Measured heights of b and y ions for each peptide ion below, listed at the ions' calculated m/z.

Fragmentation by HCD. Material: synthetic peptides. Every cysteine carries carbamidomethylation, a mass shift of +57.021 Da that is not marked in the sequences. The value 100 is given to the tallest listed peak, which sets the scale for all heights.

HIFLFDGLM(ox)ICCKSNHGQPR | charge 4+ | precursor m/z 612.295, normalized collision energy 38
175.1190 66 y1
251.1503 80 b2
272.1717 55 y2
297.6590 8 y5^2
387.2027 9 b6^2
398.2187 38 b3
400.2303 12 y3
457.2518 100 y4
511.3027 64 b4
542.2593 33 y9^2
594.3107 38 y5
622.2746 79 y10^2
658.3712 34 b5
678.8166 35 y11^2
708.3536 24 y6
752.3343 9 y12^2
773.3981 32 b6
795.3856 78 y7
830.4196 56 b7
923.4806 26 y8
1083.5112 30 y9
1243.5419 23 y10

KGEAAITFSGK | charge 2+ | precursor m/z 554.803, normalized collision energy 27
147.1128 13 y1
186.1237 14 b2
204.1343 21 y2
291.1663 21 y3
315.1663 9 b3
386.2034 6 b4
438.2347 11 y4
457.2405 8 b5
539.2824 28 y5
570.3246 15 b6
652.3665 17 y6
671.3723 8 b7
723.4036 20 y7
794.4407 24 y8
818.4407 13 b8
905.4727 18 b9
923.4833 21 y9
962.4942 14 b10
980.5048 100 y10

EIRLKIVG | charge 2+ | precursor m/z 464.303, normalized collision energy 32
175.1077 53 y2
288.1918 2 y3
377.2527 31 b6^2
399.2350 9 b3
399.7816 9 y7^2
426.7869 25 b7^2
512.3191 4 b4
640.4141 100 b5
685.4719 5 y6
753.4981 56 b6

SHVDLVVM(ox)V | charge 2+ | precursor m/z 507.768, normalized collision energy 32
118.0863 29 y1
225.0982 34 b2
265.1216 46 y2
324.1666 18 b3
326.1767 5 b6^2
364.1901 11 y3
375.7109 4 b7^2
439.1936 27 b4
552.2776 60 b5
651.3461 100 b6
750.4145 49 b7

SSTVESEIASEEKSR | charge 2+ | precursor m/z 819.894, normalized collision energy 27
262.1510 12 y2
276.1190 25 b3
375.1874 25 b4
519.2885 12 y4
568.2831 12 y10^2
632.8044 25 y11^2
648.3311 12 y5
682.3386 25 y12^2
720.3046 12 b7
732.8625 25 y13^2
735.3632 62 y6
806.4003 100 y7
919.4843 62 y8
1048.5270 38 y9
1135.5590 88 y10
1264.6016 88 y11

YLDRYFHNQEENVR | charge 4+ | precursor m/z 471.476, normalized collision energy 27
175.1190 12 y1
274.1874 10 y2
277.1547 3 b2
388.2303 36 y3
456.2107 2 b10^3
497.9078 3 y11^3
498.2403 13 b7^2
517.2729 27 y4
536.2501 60 y12^3
555.2618 10 b8^2
573.9448 100 y13^3
619.2911 20 b9^2
646.3155 19 y5
683.8124 19 b10^2
748.3337 7 b11^2
774.3741 2 y6
888.4170 7 y7

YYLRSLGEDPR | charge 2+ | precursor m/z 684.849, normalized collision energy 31
175.1190 6 y1
272.1717 100 y2
596.3191 2 b4
982.4993 2 b8
1097.5262 79 b9

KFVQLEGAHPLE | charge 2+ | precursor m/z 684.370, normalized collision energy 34
148.0604 4 y1
261.1445 33 y2
276.1707 20 b2
358.1973 100 y3
375.2391 16 b3
495.2562 18 y4
497.2536 5 y9^2
503.2976 4 b4
505.7745 38 b9^2
554.3009 7 b10^2
566.2933 2 y5
610.8430 7 b11^2
616.3817 5 b5
623.3148 16 y6
745.4243 6 b6
752.3574 12 y7
802.4457 3 b7
865.4414 18 y8
873.4828 24 b8
993.5000 15 y9
1010.5418 34 b9
1092.5684 19 y10
1239.6368 7 y11

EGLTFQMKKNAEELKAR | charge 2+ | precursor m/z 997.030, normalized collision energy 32
175.1190 27 y1
187.0713 9 b2
246.1561 14 y2
300.1554 9 b3
374.2510 14 y3
401.2031 18 b4
487.3351 23 y4
548.2715 9 b5
593.8488 9 y10^2
616.3777 23 y5
659.3690 9 y11^2
676.3301 9 b6
723.3983 18 y12^2
745.4203 14 y6
796.9325 41 y13^2
807.3705 9 b7
816.4574 27 y7
847.4564 59 y14^2
903.9984 9 y15^2
930.5003 86 y8
932.5091 27 y16^2
935.4655 5 b8
1058.5953 100 y9
1063.5604 14 b9
1186.6902 73 y10
1317.7307 68 y11
1445.7893 36 y12
1506.7257 5 b13
1592.8577 14 y13

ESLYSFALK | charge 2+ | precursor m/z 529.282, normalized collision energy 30
147.1128 30 y1
217.0819 11 b2
260.1969 17 y2
330.1660 2 b3
331.2340 15 y3
364.7025 7 y6^2
421.2445 3 y7^2
478.3024 25 y4
565.3344 100 y5
728.3978 97 y6
841.4818 26 y7
911.4509 1 b8
928.5139 8 y8